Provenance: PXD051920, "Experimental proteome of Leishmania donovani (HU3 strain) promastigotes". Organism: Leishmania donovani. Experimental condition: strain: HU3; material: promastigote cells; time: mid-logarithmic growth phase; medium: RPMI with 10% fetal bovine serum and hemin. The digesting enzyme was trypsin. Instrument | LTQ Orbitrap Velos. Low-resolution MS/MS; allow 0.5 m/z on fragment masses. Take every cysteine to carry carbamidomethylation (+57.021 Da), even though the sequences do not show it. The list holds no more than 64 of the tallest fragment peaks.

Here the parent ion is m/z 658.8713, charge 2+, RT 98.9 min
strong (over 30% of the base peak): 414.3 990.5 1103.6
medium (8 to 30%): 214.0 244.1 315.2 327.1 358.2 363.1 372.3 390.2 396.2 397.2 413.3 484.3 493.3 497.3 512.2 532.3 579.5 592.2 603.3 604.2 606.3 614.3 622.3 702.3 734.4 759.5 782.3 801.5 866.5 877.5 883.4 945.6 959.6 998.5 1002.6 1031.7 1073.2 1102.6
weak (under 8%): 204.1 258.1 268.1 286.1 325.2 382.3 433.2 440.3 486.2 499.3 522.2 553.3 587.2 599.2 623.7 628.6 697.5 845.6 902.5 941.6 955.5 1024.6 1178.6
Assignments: 244.1: y2 | 315.2: y3 | 372.3: y4 | 606.3: y6 | 734.4: y7 | 877.5: y8 | 990.5: y9 | 1103.6: y10 | 214.0: b2 | 327.1: b3 | 440.3: b4 | 782.3: b7 | 945.6: b8 | 1002.6: b9
Ranked matches:
- NVIIE(me)QAYGAPK, probability 90%
PTMs: methylation on E5; Molecular formula: C60H97N15O18; Explained intensity: 32%; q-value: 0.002